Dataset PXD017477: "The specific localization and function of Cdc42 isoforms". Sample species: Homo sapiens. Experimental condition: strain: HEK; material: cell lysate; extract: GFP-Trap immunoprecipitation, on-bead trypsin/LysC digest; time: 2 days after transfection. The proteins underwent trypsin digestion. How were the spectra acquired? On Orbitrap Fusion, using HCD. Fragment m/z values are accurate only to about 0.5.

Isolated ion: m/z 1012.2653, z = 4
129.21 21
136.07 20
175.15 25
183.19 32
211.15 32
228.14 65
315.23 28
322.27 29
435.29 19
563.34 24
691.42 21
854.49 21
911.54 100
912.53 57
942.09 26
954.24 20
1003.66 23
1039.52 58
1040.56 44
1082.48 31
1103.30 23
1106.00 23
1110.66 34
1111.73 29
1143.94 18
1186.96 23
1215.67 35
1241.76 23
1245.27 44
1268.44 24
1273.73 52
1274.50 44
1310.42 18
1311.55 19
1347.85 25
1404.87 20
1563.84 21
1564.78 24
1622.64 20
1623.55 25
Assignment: LNSSSELAPITWKEFAN(deam)IHPFVPLDQAQGYQQLFR
Estimated confidence: unlikely, 35%
Other candidates: LNSSSELAPITWKEFANIHPFVPLDQ(deam)AQGYQQLFR - unlikely, 25%; LNSSSELAPITWKEFANIHPFVPLDQAQ(deam)GYQQLFR - unlikely, 20%; something unlisted - unlikely, 20%
The fragments leave the site open.
Neutral mass: 4045.032 Da
Labelled peaks (best match): 136.07 immonium Y; 175.15 y1; 211.15 b2-NH3; 228.14 b2; 315.23 b3; 322.27 y2; 435.29 y3; 563.34 y4; 691.42 y5; 854.49 y6; 911.54 y7; 912.53 y7 iso1; 954.24 y16++; 1039.52 y8; 1040.56 y8 iso1; 1082.48 y27+++; 1106.00 y28+++; 1110.66 y9; 1111.73 y9 iso1; 1143.94 y29+++; 1186.96 y30+++; 1215.67 y31+++; 1273.73 y33+++; 1310.42 y22++; 1404.87 b25++; 1563.84 y13; 1564.78 y13 iso1; 1622.64 y27++